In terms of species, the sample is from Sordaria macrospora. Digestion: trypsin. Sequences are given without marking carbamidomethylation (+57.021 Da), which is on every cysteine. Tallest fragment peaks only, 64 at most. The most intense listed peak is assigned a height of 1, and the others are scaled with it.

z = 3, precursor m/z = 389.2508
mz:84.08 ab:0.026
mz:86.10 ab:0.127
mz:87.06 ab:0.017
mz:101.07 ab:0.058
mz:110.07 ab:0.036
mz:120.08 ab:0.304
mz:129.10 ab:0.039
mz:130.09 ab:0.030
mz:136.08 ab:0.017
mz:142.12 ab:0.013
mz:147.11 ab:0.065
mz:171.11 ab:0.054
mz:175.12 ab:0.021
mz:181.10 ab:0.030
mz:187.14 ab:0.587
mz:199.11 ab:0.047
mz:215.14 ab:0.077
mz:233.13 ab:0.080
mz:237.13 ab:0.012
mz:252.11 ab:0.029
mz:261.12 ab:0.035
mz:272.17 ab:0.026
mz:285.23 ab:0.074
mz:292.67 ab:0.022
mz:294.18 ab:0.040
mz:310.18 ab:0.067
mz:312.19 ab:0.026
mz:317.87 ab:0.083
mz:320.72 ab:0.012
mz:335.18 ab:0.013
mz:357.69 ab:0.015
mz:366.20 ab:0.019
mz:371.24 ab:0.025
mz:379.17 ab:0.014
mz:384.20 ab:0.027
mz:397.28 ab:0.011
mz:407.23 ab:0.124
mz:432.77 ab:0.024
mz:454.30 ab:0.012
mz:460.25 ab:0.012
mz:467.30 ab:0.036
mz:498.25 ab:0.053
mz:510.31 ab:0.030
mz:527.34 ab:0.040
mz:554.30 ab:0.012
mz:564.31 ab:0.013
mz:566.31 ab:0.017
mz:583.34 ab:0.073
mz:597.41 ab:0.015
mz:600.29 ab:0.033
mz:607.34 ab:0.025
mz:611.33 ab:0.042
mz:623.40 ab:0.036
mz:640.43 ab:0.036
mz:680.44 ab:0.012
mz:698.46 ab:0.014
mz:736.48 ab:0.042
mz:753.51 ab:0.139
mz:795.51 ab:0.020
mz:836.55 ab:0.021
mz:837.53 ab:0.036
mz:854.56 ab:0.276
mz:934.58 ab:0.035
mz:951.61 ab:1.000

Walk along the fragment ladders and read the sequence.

Precursor m/z 389.2508 at 3+ works out to 1164.731 Da neutral mass.

y series, reading in from the C-terminus, initial value water plus a proton (19.018):
y1 175.12: +156.10 = R
y2 272.17: +97.05 = P
y4 527.34: +255.17 = possibly R + V
y5 640.43: +113.09 = L/I
y6 753.51: +113.08 = L/I
y7 854.56: +101.05 = T
y8 951.61: +97.05 = P
From: last y ion; to: whole peptide (MH+); difference: 214.13 = possibly L/I + T

The b series goes from the N-terminus, and its starting value is a proton (1.007):
b2 215.14: +214.13 = possibly L/I + T
b3 312.19: +97.05 = P

The steps fix (214.13 Da)PTLL(255.17 Da)PR, where a mass stands for residues that they leave open. Leu and Ile weigh the same, so both are written L.

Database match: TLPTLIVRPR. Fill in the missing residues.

TL weighs 214.132, for the gap of 214.13.
VR weighs 255.170, for the gap of 255.17.
Total: 1164.734 Da calculated, 1164.731 Da from the precursor.

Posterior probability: 99%
Annotated peaks:
* 951.61 = y8
* 187.14 = a2
* 854.56 = y7
* 753.51 = y6
* 86.10 = immonium L/I
* 317.87 = y8+++
* 215.14 = b2
* 171.11 = int. PT-CO
* 199.11 = int. PT
* 736.48 = y6-NH3
* 527.34 = y4
* 294.18 = b3-H2O
* 623.40 = y5-NH3
* 837.53 = y7-NH3
* 467.30 = y8-H2O++
* 640.43 = y5
* 934.58 = y8-NH3
* 510.31 = y4-NH3
* 181.10 = int. PT-H2O
* 312.19 = b3
* 272.17 = y2
* 836.55 = y7-H2O
* 175.12 = y1
* 680.44 = int. PTLIVR
* 320.72 = y5++
Probable second peptide in the scan: FVHNLFPYK, charge 3, m/z 388.88; its peaks: y1 147.11, y2 310.18, b3 384.20, y3 407.23, b4 498.25, y4 554.30, b5 611.33